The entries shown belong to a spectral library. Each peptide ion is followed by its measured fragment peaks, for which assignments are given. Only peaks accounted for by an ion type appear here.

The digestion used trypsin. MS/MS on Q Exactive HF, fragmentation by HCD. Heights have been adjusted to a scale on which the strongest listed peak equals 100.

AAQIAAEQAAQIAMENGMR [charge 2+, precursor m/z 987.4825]
{101.071, 70.2} [Imm-Q]
{115.087, 21.2} [a2]
{143.081, 30.4} [b2]
{200.103, 19.0} [int. AQ]
{243.143, 10.7} [a3]
{271.141, 100.0} [b3]
{313.187, 15.7} [int. AQI]
{367.199, 16.9} [b4-NH3]
{384.223, 41.7} [b4]
{438.234, 13.2} [b5-NH3]
{455.264, 18.1} [b5]
{477.223, 18.2} [y4]
{526.302, 14.2} [b6]
{606.269, 17.3} [y5]
{655.345, 14.2} [b7]
{737.305, 18.7} [y6]
{808.343, 41.4} [y7]
{854.428, 12.9} [b9]
{921.424, 25.1} [y8]
{1049.484, 30.6} [y9]
{1120.513, 53.3} [y10]
{1191.551, 51.9} [y11]
{1319.610, 37.4} [y12]
{1448.672, 42.0} [y13]
{1519.698, 51.8} [y14]
{1590.735, 42.9} [y15]
{1591.736, 45.5} [y15 isotope]
Match confidence: 0.99